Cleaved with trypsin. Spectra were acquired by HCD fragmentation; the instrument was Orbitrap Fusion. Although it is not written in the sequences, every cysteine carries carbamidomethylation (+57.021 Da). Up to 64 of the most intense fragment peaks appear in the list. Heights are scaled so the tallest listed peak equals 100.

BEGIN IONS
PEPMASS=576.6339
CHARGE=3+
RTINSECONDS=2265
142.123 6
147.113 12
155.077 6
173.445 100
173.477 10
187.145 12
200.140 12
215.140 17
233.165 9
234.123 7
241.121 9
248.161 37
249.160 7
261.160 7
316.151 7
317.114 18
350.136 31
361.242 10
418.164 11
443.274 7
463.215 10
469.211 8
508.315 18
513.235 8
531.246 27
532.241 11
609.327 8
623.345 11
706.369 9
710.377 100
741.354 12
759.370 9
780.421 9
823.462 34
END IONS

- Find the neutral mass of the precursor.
  Take the m/z, subtract 1.00728, multiply what remains by 3, and you get 1726.880 Da.

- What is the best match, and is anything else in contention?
  LTSNDLNFISDFITK - secure, 99%

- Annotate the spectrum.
  y1 147.11, a2 187.15, b2 215.14, internal FI-CO 233.17, y2 248.16, internal FI 261.16, internal ISD 316.15, internal SDF 350.14, y3 361.24, y4 508.32, b5-H2O 513.24, b5 531.25, y5 623.35, y6 710.38, b7-NH3 741.35, y7 823.46

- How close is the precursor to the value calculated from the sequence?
  By calculation the m/z is 576.6332, which means an error of +1.2 ppm.

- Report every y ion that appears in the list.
  y1, y2, y3, y4, y5, y6 and y7.

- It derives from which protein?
  Serine/threonine protein kinase (HMPREF0397_2114, D5RFX9), residues 280 to 294.